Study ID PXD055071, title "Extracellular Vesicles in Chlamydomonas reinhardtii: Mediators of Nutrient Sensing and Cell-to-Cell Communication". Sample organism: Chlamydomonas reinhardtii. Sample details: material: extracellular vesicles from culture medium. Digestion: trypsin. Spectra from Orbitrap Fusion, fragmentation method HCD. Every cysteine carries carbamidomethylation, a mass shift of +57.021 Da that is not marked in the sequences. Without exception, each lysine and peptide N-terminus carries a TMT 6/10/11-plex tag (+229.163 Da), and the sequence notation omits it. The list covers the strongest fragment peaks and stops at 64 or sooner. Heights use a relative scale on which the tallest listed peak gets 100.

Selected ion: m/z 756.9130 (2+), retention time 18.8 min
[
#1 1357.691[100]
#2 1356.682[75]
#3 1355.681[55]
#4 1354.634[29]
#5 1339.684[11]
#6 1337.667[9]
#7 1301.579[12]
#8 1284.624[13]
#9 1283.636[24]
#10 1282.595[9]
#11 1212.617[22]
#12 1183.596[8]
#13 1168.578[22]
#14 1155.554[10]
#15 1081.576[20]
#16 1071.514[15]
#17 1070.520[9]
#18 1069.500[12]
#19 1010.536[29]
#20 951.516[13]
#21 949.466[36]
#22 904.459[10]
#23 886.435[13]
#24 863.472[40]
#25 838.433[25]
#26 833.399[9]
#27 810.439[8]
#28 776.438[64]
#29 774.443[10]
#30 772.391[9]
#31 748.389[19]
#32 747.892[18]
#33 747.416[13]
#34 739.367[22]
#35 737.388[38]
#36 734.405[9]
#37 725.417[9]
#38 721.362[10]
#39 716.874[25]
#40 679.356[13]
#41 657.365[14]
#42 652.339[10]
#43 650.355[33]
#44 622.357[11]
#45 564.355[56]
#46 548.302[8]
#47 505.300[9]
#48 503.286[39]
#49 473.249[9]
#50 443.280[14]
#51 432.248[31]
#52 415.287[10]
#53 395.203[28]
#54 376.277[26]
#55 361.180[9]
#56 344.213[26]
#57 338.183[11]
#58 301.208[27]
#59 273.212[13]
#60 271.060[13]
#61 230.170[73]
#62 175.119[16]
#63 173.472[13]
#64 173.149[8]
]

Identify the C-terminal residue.
K = lysine.

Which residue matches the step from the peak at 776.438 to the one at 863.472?
Delta = 87.034; match: serine (S) (residue mass 87.032).

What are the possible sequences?
AMAFSPDSTK, very high, 99%

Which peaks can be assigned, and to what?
[(376.277, "y1"), (564.355, "y3"), (776.438, "y5"), (863.472, "y6"), (1010.536, "y7"), (1081.576, "y8"), (1212.617, "y9"), (301.208, "b1"), (432.248, "b2"), (503.286, "b3"), (650.355, "b4"), (737.388, "b5"), (949.466, "b7"), (273.212, "a1"), (622.357, "a4"), (230.170, "intact tag")]

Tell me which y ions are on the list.
y1, y3, y5, y6, y7, y8 and y9.

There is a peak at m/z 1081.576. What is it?
Peak at m/z 1081.576, assigned y8: the last 8 residues (AFSPDSTK), charge 1+.

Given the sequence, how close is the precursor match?
From the calculated m/z, 756.9103, an error of +3.6 ppm follows.